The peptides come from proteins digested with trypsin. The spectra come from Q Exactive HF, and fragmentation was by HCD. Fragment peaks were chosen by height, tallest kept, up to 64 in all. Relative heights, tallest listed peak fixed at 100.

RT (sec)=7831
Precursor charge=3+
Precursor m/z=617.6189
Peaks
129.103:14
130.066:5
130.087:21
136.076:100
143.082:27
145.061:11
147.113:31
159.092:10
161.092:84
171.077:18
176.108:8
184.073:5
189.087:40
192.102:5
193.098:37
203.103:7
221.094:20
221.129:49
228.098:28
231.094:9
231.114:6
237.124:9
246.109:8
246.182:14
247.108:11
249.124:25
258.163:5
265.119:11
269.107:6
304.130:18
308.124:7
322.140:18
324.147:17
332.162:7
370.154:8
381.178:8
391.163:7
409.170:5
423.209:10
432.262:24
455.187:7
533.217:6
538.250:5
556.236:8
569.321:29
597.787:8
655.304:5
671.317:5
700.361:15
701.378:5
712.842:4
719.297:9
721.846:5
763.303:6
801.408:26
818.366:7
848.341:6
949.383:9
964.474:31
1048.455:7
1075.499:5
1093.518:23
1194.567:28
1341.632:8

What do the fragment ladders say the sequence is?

The neutral mass of the precursor (m/z 617.6189, 3+) is 1849.835 Da.

y-ion series, C-terminus onward, starting at 19.018 (water plus a proton):
y1 147.113: +128.095 = K
y2 246.182: +99.069 = V
y3 432.262: +186.080 = W
y4 569.321: +137.059 = H
y5 700.361: +131.040 = M
y6 801.408: +101.047 = T
y7 964.474: +163.066 = Y
y8 1093.518: +129.044 = E
y9 1194.567: +101.049 = T
y10 1341.632: +147.065 = F
From the final y ion to the full peptide (MH+): 509.21 = a gap (residues unknown)

Take a proton (1.007) as the start and read the b series from the N-terminus:
b2 189.087: +188.080 = perhaps G + M, or S + T (order unknown)
b3 246.109: +57.022 = G
b4 409.170: +163.061 = Y

Across the two ladders, b 409.170 to the complement of y 1341.632: 101.05 = T

Sequence with mass gaps: <188.080>GYTFTEYTMHWVK.

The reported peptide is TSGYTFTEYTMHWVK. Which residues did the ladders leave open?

188.080 Da is TS, whose residues add up to 188.080.
Total: 1849.835 Da calculated, 1849.835 Da from the precursor.

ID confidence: almost certain, 99%
Annotation: 147.113 -> y1 +K | 246.182 -> y2 +V | 432.262 -> y3 +W | 569.321 -> y4 +H | 700.361 -> y5 +M | 801.408 -> y6 +T | 964.474 -> y7 +Y | 1093.518 -> y8 +E | 1194.567 -> y9 +T | 597.787 -> y9 2+ | 1341.632 -> y10 +F | 671.317 -> y10 2+ | 721.846 -> y11 2+ +T | 189.087 -> b2 +TS | 246.109 -> b3 +G | 409.170 -> b4 +Y | 129.103 -> y1-H2O | 130.087 -> y1-NH3 | 1075.499 -> y8-H2O | 712.842 -> y11-H2O 2+ | 171.077 -> b2-H2O | 228.098 -> b3-H2O | 391.163 -> b4-H2O | 161.092 -> a2 | 381.178 -> a4 | 145.061 -> internal SG | 193.098 -> internal GY-CO | 221.094 -> internal GY | 221.129 -> internal TF-CO | 231.114 -> internal TF-H2O | 237.124 -> internal YT-CO | 247.108 -> internal YT-H2O | 249.124 -> internal TF | 265.119 -> internal YT | 269.107 -> internal MH | 304.130 -> internal GYT-H2O | 308.124 -> internal SGY | 322.140 -> internal GYT | 324.147 -> internal HW | 370.154 -> internal TMH | 455.187 -> internal MHW | 533.217 -> internal YTMH | 556.236 -> internal TMHW | 136.076 -> Imm-Y | 159.092 -> Imm-W